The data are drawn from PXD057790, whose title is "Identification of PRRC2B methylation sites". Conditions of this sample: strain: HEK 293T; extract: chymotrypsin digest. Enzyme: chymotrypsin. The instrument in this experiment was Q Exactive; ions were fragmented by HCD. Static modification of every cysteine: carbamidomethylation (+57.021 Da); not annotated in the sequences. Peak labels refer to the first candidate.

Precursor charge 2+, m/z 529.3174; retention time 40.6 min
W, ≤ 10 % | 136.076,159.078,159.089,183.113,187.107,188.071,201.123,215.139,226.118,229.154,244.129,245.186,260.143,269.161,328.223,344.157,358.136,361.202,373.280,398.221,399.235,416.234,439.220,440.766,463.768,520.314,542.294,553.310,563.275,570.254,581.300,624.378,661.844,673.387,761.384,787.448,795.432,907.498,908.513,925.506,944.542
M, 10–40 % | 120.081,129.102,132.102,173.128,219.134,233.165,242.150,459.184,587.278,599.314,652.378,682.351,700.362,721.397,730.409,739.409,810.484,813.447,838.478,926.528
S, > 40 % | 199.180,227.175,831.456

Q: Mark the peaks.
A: {"132.102": "y1 +L", "245.186": "y2 +L", "373.280": "y3 +K", "673.387": "y6 +GQD", "730.409": "y7 +G", "831.456": "y8 +T", "416.234": "y8++", "944.542": "y9 +L", "227.175": "b2 +LL", "328.223": "b3 +T", "813.447": "b8", "926.528": "b9 +L", "463.768": "b9++", "795.432": "b8-H2O", "398.221": "b8-H2O++", "908.513": "b9-H2O", "199.180": "a2", "520.314": "precursor-H2O++", "159.078": "internal TG", "215.139": "internal LT", "244.129": "internal DK", "344.157": "internal TGGQ", "358.136": "internal GGQD"}

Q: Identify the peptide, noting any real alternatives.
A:
1. LLTGGQDKLL 0.99

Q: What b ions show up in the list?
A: b2, b3, b8 and b9.

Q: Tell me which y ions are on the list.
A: y1, y2, y3, y6, y7, y8 and y9.

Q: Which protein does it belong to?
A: Serine-threonine kinase receptor-associated protein (STRAP, Q9Y3F4), residues 115 to 124.

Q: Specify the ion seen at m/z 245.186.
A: That peak, m/z 245.186, is y2: the last 2 residues (LL), charge 1+.